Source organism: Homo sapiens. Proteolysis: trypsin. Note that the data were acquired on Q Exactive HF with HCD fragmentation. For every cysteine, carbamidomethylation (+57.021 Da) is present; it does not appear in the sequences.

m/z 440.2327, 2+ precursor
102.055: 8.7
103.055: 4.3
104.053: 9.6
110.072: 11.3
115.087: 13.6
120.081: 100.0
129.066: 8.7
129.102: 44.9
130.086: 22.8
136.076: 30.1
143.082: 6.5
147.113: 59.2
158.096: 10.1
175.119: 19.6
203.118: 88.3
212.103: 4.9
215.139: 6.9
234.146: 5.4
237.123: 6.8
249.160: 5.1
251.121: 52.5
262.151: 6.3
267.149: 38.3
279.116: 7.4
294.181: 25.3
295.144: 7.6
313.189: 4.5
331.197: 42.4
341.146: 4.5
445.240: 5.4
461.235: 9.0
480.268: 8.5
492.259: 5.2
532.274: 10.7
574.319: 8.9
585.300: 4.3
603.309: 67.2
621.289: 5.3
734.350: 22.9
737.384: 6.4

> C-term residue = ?
K, lysine.

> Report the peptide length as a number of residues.
Peptide length = 8 residues.

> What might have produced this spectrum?
1. AAYIENAK	85%
2. LYAAEGQK	10%

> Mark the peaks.
147.11 → y1
461.24 → y4
574.32 → y5
737.38 → y6
143.08 → b2
129.10 → y1-H2O
130.09 → y1-NH3
115.09 → a2
102.06 → Imm-E
136.08 → Imm-Y

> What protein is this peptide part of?
COP9 signalosome complex subunit 5 (COPS5, Q92905), residues 118 to 125.